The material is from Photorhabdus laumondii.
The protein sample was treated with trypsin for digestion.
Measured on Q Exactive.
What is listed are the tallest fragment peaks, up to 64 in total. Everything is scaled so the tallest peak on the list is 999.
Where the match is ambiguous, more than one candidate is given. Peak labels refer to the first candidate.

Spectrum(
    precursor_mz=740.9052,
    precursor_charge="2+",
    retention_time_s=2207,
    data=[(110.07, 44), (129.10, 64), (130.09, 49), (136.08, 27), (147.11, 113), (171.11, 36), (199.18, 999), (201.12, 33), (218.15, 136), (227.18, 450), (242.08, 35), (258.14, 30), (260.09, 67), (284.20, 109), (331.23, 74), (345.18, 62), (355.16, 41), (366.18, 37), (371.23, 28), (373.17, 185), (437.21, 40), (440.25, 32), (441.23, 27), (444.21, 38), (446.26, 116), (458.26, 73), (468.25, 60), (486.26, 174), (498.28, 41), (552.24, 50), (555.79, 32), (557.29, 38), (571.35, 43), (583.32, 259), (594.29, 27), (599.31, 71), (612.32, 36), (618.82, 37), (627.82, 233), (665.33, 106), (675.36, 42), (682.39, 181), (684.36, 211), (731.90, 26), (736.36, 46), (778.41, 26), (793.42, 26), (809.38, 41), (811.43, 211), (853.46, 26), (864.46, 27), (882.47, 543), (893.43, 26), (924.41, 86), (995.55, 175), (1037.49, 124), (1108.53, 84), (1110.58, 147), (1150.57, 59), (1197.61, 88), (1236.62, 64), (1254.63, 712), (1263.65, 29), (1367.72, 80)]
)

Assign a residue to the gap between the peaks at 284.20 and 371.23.
It works out to 87.03, which fits serine (S) (residue mass 87.03).

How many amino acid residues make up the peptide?
The peptide is 14 residues long.

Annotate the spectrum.
| m/z | ion |
|---|---|
| 147.11 | y1 |
| 218.15 | y2 |
| 331.23 | y3 |
| 446.26 | y4 |
| 583.32 | y5 |
| 682.39 | y6 |
| 811.43 | y7 |
| 882.47 | y8 |
| 995.55 | y9 |
| 498.28 | y9++ |
| 1110.58 | y10 |
| 555.79 | y10++ |
| 1197.61 | y11 |
| 599.31 | y11++ |
| 1254.63 | y12 |
| 627.82 | y12++ |
| 1367.72 | y13 |
| 684.36 | y13++ |
| 227.18 | b2 |
| 284.20 | b3 |
| 371.23 | b4 |
| 486.26 | b5 |
| 1150.57 | b11 |
| 1263.65 | b12 |
| 129.10 | y1-H2O |
| 130.09 | y1-NH3 |
| 201.12 | y2-NH3 |
| 793.42 | y7-H2O |
| 864.46 | y8-H2O |
| 1236.62 | y12-H2O |
| 618.82 | y12-H2O++ |
| 675.36 | y13-H2O++ |
| 468.25 | b5-H2O |
| 199.18 | a2 |
| 458.26 | a5 |
| 731.90 | precursor-H2O++ |
| 171.11 | int. LG |
| 242.08 | int. GSD-H2O |
| 258.14 | int. LGS |
| 260.09 | int. GSD |
| 366.18 | int. EVH |
| 373.17 | int. LGSD |
| 437.21 | int. AEVH |
| 110.07 | Imm-H |

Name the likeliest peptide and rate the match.
* ILGSDIAEVHDIAK, 99%

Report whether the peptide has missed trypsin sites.
None were missed.

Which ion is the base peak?
The m/z 199.18 peak is a2, meaning the first 2 residues (IL), charge 1+, minus CO.